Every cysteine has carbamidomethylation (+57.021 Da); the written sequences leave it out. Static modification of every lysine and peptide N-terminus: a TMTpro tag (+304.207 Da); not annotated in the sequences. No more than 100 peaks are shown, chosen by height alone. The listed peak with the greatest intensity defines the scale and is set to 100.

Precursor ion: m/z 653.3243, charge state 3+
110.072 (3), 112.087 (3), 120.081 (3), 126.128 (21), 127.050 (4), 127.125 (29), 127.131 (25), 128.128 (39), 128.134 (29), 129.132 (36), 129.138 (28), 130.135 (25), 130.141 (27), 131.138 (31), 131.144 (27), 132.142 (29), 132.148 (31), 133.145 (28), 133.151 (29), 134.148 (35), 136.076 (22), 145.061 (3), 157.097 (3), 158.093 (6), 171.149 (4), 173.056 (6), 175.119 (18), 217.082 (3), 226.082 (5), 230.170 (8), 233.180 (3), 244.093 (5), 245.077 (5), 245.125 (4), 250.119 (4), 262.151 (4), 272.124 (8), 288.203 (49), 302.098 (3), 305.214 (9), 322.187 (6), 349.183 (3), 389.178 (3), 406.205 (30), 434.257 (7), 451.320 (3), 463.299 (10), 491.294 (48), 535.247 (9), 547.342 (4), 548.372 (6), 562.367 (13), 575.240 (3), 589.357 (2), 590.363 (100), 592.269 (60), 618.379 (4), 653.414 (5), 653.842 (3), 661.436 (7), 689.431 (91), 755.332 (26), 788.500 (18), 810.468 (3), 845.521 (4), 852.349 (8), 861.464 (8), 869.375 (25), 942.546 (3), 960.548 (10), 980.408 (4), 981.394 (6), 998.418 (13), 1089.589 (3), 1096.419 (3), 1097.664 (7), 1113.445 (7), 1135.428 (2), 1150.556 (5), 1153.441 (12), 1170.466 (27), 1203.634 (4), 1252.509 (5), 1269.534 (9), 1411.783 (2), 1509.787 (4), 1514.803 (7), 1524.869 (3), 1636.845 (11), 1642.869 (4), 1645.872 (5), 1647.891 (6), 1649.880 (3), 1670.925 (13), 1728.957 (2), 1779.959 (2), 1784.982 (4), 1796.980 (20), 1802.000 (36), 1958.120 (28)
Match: WVVVGDENYGEGSSR
Confidence: 0.99
Mods: only the fixed ones; Calculated mass: 1956.9502 Da; Mass error: +0.4 ppm; Intensity explained: 80%; Cleavages seen: 14 of 14; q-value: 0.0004; Source protein: Aconitate hydratase, mitochondrial (ACO2, A0A9F2KV47); Location: 659-673; Species: Python bivittatus
Peak assignments:
ion	m/z
imm(R-NH3)	112.087
reporter	126.128
int GS-H2O	127.050
reporter	127.125
reporter	127.131
reporter	128.128
reporter	128.134
reporter	129.132
reporter	129.138
reporter	130.135
reporter	130.141
reporter	131.138
reporter	131.144
reporter	132.142
reporter	132.148
reporter	133.145
reporter	133.151
reporter	134.148
imm(Y)	136.076
int GS	145.061
int VG	157.097
y1-NH3	158.093
int GD	173.056
y1	175.119
int DE-CO	217.082
int EN-H2O	226.082
int EN	244.093
int DE	245.077
y2-NH3	245.125
y2	262.151
int VGD	272.124
int GDE	302.098
cleaved tag	305.214
y3	349.183
y4-NH3	389.178
y4	406.205
a1	463.299
b1	491.294
y5	535.247
a2	562.367
y6-NH3	575.240
b2	590.363
y6	592.269
a3	661.436
b3	689.431
y7	755.332
b4	788.500
b5	845.521
y8-NH3	852.349
y8	869.375
b6-H2O	942.546
b6	960.548
y9-H2O	980.408
y9-NH3	981.394
y9	998.418
b7	1089.589
y10-NH3	1096.419
y10	1113.445
y11-NH3	1153.441
y11	1170.466
b8	1203.634
y12-NH3	1252.509
y12	1269.534

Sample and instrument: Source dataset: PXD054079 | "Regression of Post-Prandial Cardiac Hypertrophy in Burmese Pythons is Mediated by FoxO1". The sample was obtained from Python bivittatus. Conditions of this sample: material: heart ventricle tissue; mixed: pooled feeding timepoints (TMT multiplex). For digestion, trypsin was used. The instrument used was Q Exactive HF-X. Charge deconvolution was applied to those fragments whose charge was readable.